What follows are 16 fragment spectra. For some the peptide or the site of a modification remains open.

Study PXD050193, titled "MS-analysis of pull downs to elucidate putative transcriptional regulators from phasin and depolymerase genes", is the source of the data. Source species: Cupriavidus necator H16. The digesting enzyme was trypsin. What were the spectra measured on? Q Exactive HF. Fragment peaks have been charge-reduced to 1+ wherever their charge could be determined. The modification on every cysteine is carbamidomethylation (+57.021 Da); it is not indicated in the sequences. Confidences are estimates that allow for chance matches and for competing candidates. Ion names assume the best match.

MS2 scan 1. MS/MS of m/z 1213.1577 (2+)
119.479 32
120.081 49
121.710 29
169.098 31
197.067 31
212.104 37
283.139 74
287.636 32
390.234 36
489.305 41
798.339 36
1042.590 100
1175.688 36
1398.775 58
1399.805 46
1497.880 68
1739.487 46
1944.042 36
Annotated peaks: 120.081 (immonium F), 212.104 (NP internal), 283.139 (PNA internal), 390.234 (y(4)), 489.305 (y(5)), 798.339 (b(8)-17), 1042.590 (y(11)), 1398.775 (y(15)), 1497.880 (y(16))
Best hit: FVGDNPNAIVAIATPSAQAVVAATK (prob. 60%)
Neutral mass: 2424.301 Da

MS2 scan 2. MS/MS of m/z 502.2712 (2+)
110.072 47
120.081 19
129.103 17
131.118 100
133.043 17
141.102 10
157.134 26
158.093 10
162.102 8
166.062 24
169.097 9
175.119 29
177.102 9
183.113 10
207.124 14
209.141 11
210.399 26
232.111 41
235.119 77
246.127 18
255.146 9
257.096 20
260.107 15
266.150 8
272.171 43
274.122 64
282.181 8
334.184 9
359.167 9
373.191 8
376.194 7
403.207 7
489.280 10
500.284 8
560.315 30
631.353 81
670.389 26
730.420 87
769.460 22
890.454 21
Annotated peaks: 133.043 (immonium C(cam)), 158.093 (y(1)-17), 175.119 (y(1)), 246.127 (a(2)), 274.122 (b(2)), 359.167 (y(3)-17), 373.191 (b(3)), 376.194 (y(3)), 489.280 (y(4)), 560.315 (y(5)), 631.353 (y(6)), 730.420 (y(7)), 890.454 (y(8))
Best hit: ICVAALNSR (prob. 99%)
Calculated mass: 1002.5280 Da
Cleavages seen: 7 of 8
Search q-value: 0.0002
Protein: Aminotransferase (tyrB1, Q0KCH9)
Protein positions: 377-385
Neutral mass: 1002.528 Da
Residues whose order the peaks leave open: N7-S8

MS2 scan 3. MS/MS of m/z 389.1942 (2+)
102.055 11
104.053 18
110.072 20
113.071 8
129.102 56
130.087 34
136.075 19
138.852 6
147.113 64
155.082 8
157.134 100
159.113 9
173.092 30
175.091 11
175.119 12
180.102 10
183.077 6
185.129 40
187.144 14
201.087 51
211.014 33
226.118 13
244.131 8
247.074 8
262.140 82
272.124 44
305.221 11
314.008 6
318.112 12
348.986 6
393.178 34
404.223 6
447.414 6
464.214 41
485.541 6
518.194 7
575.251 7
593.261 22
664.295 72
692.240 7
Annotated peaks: 102.055 (immonium E), 104.053 (immonium M), 129.102 (y(1)-18), 130.087 (y(1)-17), 147.113 (y(1)), 157.134 (a(2)), 173.092 (AE-28 internal), 183.077 (AE-18 internal), 185.129 (b(2)), 201.087 (AE internal), 244.131 (y(2)-18), 247.074 (MD internal), 262.140 (y(2)), 272.124 (AEA internal), 318.112 (AMD internal), 393.178 (y(3)), 464.214 (y(4)), 575.251 (y(5)-18), 593.261 (y(5)), 664.295 (y(6))
Best hit: IAEAMDK (prob. 99%)
Calculated mass: 776.3738 Da
Cleavages seen: 6 of 6
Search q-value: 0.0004
Protein: Chaperonin GroEL (groEL, Q0KDR7)
Protein positions: 162-168
Neutral mass: 776.374 Da
Residues whose order the peaks leave open: none

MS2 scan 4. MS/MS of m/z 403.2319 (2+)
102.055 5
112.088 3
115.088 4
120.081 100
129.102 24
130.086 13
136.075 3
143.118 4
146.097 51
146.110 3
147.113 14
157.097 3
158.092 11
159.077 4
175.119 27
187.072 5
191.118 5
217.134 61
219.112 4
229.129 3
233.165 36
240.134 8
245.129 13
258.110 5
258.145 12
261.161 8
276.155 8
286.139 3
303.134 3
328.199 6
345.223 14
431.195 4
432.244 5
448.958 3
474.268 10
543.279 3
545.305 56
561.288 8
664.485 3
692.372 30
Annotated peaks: 102.055 (immonium E), 112.088 (immonium R-17), 120.081 (immonium F), 158.092 (y(1)-17), 159.077 (EG-28 internal), 175.119 (y(1)), 187.072 (EG internal), 191.118 (FA-28 internal), 219.112 (FA internal), 233.165 (a(2)), 258.110 (AEG internal), 261.161 (b(2)), 328.199 (y(3)-17), 345.223 (y(3)), 474.268 (y(4)), 545.305 (y(5)), 692.372 (y(6))
Best hit: IFAEGLR (prob. 99%)
Calculated mass: 804.4494 Da
Cleavages seen: 5 of 6
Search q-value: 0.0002
Protein: DUF484 family protein (H16_A0118, Q0KFF1)
Protein positions: 135-141
Neutral mass: 804.449 Da
Residues whose order the peaks leave open: G5-L6

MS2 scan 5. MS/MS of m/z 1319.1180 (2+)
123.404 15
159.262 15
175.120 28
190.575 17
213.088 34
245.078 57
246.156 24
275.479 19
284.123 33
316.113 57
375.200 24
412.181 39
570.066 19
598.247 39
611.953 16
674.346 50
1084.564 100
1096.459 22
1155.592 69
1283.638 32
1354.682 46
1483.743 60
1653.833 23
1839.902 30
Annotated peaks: 175.120 (y(1)), 213.088 (PD internal), 245.078 (b(2)), 246.156 (y(2)), 284.123 (APD internal), 316.113 (b(3)), 375.200 (y(3)), 412.181 (PDAQ internal), 598.247 (PDAQAD internal), 674.346 (y(6)), 1084.564 (y(10)), 1155.592 (y(11)), 1283.638 (y(12)), 1354.682 (y(13)), 1483.743 (y(14)), 1653.833 (y(16)), 1839.902 (y(18))
Best hit: DEAAPDAQADAVEAQAPVVDAVEEAR (prob. 99%)
Calculated mass: 2636.2202 Da
Cleavages seen: 13 of 25
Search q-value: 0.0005
Protein: Translation initiation factor IF-2 (infB, Q0K9B9)
Protein positions: 101-126
Neutral mass: 2636.221 Da
Residues whose order the peaks leave open: D1-E2, A4-Q8, A9-D10, A11-V12, P17-D20, A21-E23

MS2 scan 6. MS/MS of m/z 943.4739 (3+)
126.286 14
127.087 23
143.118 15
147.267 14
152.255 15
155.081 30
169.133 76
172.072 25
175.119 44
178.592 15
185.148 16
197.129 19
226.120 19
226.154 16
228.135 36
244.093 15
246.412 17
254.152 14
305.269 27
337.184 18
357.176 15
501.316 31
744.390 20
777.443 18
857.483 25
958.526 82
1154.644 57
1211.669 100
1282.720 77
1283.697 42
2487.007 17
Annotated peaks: 127.087 (GP-28 internal), 155.081 (GP internal), 169.133 (PV-28 internal), 172.072 (NG internal), 175.119 (y(1)), 197.129 (PV internal), 226.120 (AGP internal), 228.135 (b(2)), 244.093 (NE internal), 254.152 (GPV internal), 357.176 (b(3)), 501.316 (y(4)), 744.390 (y(6)), 857.483 (y(7)), 958.526 (y(8)), 1154.644 (y(10)), 1211.669 (y(11)), 1282.720 (y(12))
Best hit: LNEADVAFDDTANGIAGPVTLQDQVVR (prob. 90%)
Calculated mass: 2827.3988 Da
Cleavages seen: 10 of 26
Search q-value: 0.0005
Protein: Flagellin (fliC, Q0JYN2)
Protein positions: 261-287
Neutral mass: 2827.400 Da
Residues whose order the peaks leave open: L1-N2, A4-I15, P18-V19, Q22-D23, Q24-V26

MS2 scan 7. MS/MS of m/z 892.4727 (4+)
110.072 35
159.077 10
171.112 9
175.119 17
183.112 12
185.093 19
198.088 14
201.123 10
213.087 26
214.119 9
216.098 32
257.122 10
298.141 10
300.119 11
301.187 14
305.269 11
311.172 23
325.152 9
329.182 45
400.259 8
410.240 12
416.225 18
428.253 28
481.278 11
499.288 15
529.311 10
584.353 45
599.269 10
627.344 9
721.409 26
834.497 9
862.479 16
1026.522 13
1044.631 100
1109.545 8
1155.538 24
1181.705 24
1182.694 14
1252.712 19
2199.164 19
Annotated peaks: 110.072 (immonium H), 159.077 (GT internal), 171.112 (VA internal), 175.119 (y(1)), 183.112 (LS-18 internal), 185.093 (PD-28 internal), 198.088 (b(3)-18), 201.123 (LS internal), 213.087 (PD internal), 214.119 (GGV internal), 216.098 (b(3)), 257.122 (AQG internal), 300.119 (PDS internal), 301.187 (a(4)), 311.172 (b(4)-18), 329.182 (b(4)), 400.259 (a(5)), 410.240 (b(5)-18), 428.253 (b(5)), 481.278 (b(6)-18), 499.288 (b(6)), 584.353 (y(5)), 627.344 (b(7)), 721.409 (y(6)), 834.497 (y(7)), 1026.522 (b(12)), 1044.631 (y(9)), 1181.705 (y(10)), 1252.712 (y(11)), 2199.164 (y(20))
Best hit: GGTLVAQGGVADLSAAPDSTTGQFLAHPIIHPLQAR (prob. 90%)
Calculated mass: 3565.8641 Da
Cleavages seen: 14 of 35
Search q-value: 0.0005
Protein: UvrABC system protein A (uvrA2, Q0K0W6)
Protein positions: 1521-1556
Neutral mass: 3565.862 Da
Residues whose order the peaks leave open: G1-T3, G8-D12, L13-A16, P17-L25, P28-I29, P32-A35

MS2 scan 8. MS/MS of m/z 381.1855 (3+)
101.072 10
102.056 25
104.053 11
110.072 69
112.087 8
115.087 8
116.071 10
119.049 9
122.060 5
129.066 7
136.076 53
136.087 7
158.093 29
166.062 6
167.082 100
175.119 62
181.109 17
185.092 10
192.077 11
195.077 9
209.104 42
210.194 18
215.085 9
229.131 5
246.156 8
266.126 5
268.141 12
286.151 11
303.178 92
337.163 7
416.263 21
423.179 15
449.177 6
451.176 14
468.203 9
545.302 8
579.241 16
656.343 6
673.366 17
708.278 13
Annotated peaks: 101.072 (immonium Q), 102.056 (a(1)), 104.053 (immonium M), 110.072 (immonium H), 112.087 (immonium R-17), 129.066 (GA internal), 158.093 (y(1)-17), 175.119 (y(1)), 181.109 (AH-28 internal), 209.104 (AH internal), 229.131 (y(2)-17), 246.156 (y(2)), 266.126 (HQ internal), 286.151 (y(3)-17), 303.178 (y(3)), 337.163 (AHQ internal), 416.263 (y(4)), 451.176 (b(4)-18), 468.203 (MAHQ internal), 545.302 (y(5)), 579.241 (b(5)-18), 656.343 (y(6)-17), 673.366 (y(6)), 708.278 (b(6)-18)
Best hit: EMAHQEIGAR (prob. 99%)
Calculated mass: 1140.5346 Da
Cleavages seen: 6 of 9
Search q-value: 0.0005
Protein: Translation initiation factor IF-3 (infC, A0AAE5ZCV1)
Protein positions: 128-137
Neutral mass: 1140.535 Da
Residues whose order the peaks leave open: E1-H4

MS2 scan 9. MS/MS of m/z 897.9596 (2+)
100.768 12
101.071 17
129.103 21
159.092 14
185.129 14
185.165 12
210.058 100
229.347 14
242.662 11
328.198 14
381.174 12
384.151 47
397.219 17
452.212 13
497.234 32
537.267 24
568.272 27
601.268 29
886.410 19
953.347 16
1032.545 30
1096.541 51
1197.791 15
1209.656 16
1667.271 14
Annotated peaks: 129.103 (y(1)-18), 159.092 (immonium W), 185.129 (LA internal), 381.174 (y(3)), 384.151 (b(5)-18), 397.219 (PIW internal), 497.234 (b(6)-18), 537.267 (y(5)-64), 568.272 (b(7)-18), 601.268 (y(5)), 886.410 (y(7)), 1032.545 (y(9)-64), 1096.541 (y(9)), 1209.656 (y(10))
Best hit: ETGGGLALPIWVGYM[Oxidation]SK (prob. 90%)
Calculated mass: 1793.9022 Da
Cleavages seen: 5 of 16
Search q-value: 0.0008
Neutral mass: 1793.905 Da
Residues whose order the peaks leave open: E1-A7, P9-I10, W11-V12, G13-Y14, M15-K17

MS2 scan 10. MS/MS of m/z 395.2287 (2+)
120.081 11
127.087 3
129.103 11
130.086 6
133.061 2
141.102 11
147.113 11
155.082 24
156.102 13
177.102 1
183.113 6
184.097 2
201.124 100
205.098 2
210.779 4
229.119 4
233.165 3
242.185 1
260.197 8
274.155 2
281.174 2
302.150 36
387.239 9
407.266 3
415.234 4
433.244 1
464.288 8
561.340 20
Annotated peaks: 120.081 (immonium F), 127.087 (PG-28 internal), 129.103 (y(1)-18), 130.086 (y(1)-17), 147.113 (y(1)), 155.082 (PG internal), 177.102 (GF-28 internal), 201.124 (a(2)), 205.098 (GF internal), 229.119 (b(2)), 242.185 (y(2)-18), 260.197 (y(2)), 281.174 (y(5)(2+)), 302.150 (PGF internal), 407.266 (y(3)), 415.234 (IPGF internal), 464.288 (y(4)), 561.340 (y(5))
Best hit: DIPGFIK (prob. 98%)
Calculated mass: 788.4432 Da
Cleavages seen: 5 of 6
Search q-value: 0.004
Protein: Long-chain-fatty-acid--CoA ligase (fadD3, Q0K6K9)
Protein positions: 290-296
Neutral mass: 788.443 Da
Residues whose order the peaks leave open: D1-I2

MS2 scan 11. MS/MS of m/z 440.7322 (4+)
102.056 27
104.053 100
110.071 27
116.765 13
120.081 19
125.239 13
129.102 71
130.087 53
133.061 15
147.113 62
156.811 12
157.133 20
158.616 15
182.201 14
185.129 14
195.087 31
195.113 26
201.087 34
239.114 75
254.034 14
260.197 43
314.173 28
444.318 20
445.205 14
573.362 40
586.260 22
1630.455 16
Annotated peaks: 102.056 (immonium E), 104.053 (immonium M), 110.071 (immonium H), 129.102 (y(1)-18), 130.087 (y(1)-17), 147.113 (y(1)), 157.133 (AL-28 internal), 185.129 (AL internal), 201.087 (EA internal), 239.114 (b(2)), 260.197 (y(2)), 314.173 (EAL internal), 444.318 (y(4)), 573.362 (y(5)), 586.260 (b(5))
Best hit: THSM[Oxidation]LKDQVMEALLK (prob. 65%); THSMLKDQVM[Oxidation]EALLK (prob. 25%)
Same sequence; the site is what is uncertain.
Protein: Trigger factor (tig, Q0KBK5)
Protein positions: 294-308
Neutral mass: 1758.900 Da

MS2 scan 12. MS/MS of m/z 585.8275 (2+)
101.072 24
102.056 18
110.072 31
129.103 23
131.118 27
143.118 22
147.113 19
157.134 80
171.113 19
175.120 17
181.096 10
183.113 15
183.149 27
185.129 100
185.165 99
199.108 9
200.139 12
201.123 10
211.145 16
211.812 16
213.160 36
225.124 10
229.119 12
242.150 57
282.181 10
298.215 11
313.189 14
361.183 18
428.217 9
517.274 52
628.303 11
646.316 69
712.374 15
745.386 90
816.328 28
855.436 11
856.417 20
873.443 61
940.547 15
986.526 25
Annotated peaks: 101.072 (immonium Q), 102.056 (immonium E), 157.134 (a(2)), 185.129 (b(2)), 201.123 (VE-28 internal), 229.119 (VE internal), 242.150 (IQ internal), 298.215 (b(3)), 313.189 (AIQ internal), 361.183 (y(3)), 428.217 (y(8)-18(2+)), 517.274 (y(5)), 628.303 (y(6)-18), 646.316 (y(6)), 745.386 (y(7)), 855.436 (y(8)-18), 856.417 (y(8)-17), 873.443 (y(8)), 986.526 (y(9))
Best hit: LAIQVEGVRAD (prob. 99%)
Calculated mass: 1169.6404 Da
Cleavages seen: 6 of 10
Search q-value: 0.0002
Protein: Polyisoprenoid-binding protein (H16_A3121, Q0K725)
Protein positions: 186-196
Neutral mass: 1169.640 Da
Residues whose order the peaks leave open: L1-A2, G7-V8, R9-D11

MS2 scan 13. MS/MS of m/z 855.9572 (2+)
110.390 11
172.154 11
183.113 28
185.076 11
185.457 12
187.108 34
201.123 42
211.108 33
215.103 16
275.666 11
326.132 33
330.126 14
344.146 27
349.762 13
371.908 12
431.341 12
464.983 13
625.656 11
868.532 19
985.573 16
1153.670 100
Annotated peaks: 187.108 (VD-28 internal), 201.123 (a(2)), 211.108 (b(2)-18), 215.103 (VD internal), 326.132 (b(3)-18), 344.146 (b(3)), 868.532 (y(7)), 1153.670 (y(10))
Best hit: EVDVDPSTPLLWALR (prob. 60%)
Neutral mass: 1709.900 Da

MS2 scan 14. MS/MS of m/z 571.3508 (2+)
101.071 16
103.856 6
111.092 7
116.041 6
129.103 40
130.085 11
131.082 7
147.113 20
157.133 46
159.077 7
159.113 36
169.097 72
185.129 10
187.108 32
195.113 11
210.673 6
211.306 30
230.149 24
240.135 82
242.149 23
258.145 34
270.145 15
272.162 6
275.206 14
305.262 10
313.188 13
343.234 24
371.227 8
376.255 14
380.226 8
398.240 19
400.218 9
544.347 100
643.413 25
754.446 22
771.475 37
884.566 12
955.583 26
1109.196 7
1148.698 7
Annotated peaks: 101.071 (immonium Q), 129.103 (y(1)-18), 130.085 (y(1)-17), 131.082 (SA-28 internal), 147.113 (y(1)), 157.133 (AI-28 internal), 159.077 (SA internal), 159.113 (a(2)), 169.097 (b(2)-18), 185.129 (AI internal), 187.108 (b(2)), 230.149 (a(3)), 240.135 (b(3)-18), 242.149 (IQ internal), 258.145 (b(3)), 270.145 (PAT internal), 272.162 (SAI internal), 275.206 (y(2)), 313.188 (AIQ internal), 343.234 (a(4)), 371.227 (b(4)), 376.255 (y(3)), 398.240 (PATK internal), 400.218 (SAIQ internal), 544.347 (y(5)), 643.413 (y(6)), 754.446 (y(7)-17), 771.475 (y(7)), 884.566 (y(8)), 955.583 (y(9))
Best hit: VSAIQVPATKK (prob. 99%)
Calculated mass: 1140.6867 Da
Cleavages seen: 8 of 10
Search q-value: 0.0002
Protein: DNA-binding protein (PHG287, Q7WX55)
Protein positions: 101-111
Neutral mass: 1140.687 Da
Residues whose order the peaks leave open: V1-S2, P7-A8

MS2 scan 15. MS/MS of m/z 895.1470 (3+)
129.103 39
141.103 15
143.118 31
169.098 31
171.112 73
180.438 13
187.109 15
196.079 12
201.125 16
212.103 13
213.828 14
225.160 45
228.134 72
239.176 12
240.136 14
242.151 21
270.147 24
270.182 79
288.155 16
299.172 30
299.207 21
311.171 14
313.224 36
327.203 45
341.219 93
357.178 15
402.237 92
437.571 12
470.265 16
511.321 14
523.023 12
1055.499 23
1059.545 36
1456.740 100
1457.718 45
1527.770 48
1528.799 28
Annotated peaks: 129.103 (y(1)-18), 141.103 (AP-28 internal), 143.118 (a(2)), 169.098 (AP internal), 171.112 (b(2)), 187.109 (SV internal), 201.125 (y(2)-17), 228.134 (GVA internal), 240.136 (APA internal), 242.151 (AVA internal), 270.147 (PAT internal), 270.182 (b(3)), 288.155 (y(3)-17), 313.224 (a(4)), 327.203 (GVAV internal), 341.219 (b(4)), 402.237 (y(4)), 511.321 (b(6)), 1059.545 (y(11)), 1456.740 (y(15)), 1527.770 (y(16))
Best hit: IGVAVASASVTSIAPATQGGDQTAKPSAK (prob. 90%)
Calculated mass: 2682.4188 Da
Cleavages seen: 8 of 28
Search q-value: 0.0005
Neutral mass: 2682.419 Da
Residues whose order the peaks leave open: I1-G2, V5-A6, S7-I13, P15-Q18, G19-K25, P26-K29

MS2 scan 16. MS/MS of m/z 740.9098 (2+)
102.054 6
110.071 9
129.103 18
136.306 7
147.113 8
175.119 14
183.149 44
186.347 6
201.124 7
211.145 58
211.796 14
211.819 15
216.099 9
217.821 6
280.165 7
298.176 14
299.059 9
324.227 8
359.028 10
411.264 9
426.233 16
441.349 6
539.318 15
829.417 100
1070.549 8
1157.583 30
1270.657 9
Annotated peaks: 102.054 (immonium E), 175.119 (y(1)), 183.149 (a(2)), 201.124 (LS internal), 211.145 (b(2)), 216.099 (SQ internal), 280.165 (PLS-18 internal), 298.176 (PLS internal), 324.227 (b(3)), 411.264 (b(4)), 426.233 (PLSQ internal), 539.318 (b(5)), 829.417 (y(8)), 1070.549 (y(10)), 1157.583 (y(11)), 1270.657 (y(12))
Best hit: IPLSQIPEQAASAR (prob. 90%)
Calculated mass: 1479.8045 Da
Cleavages seen: 6 of 13
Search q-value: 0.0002
Protein: Hypothetical secreted protein containing a LysM domain (H16_B2196, Q0JZ46)
Protein positions: 79-92
Neutral mass: 1479.805 Da
Residues whose order the peaks leave open: I1-P2, P7-A13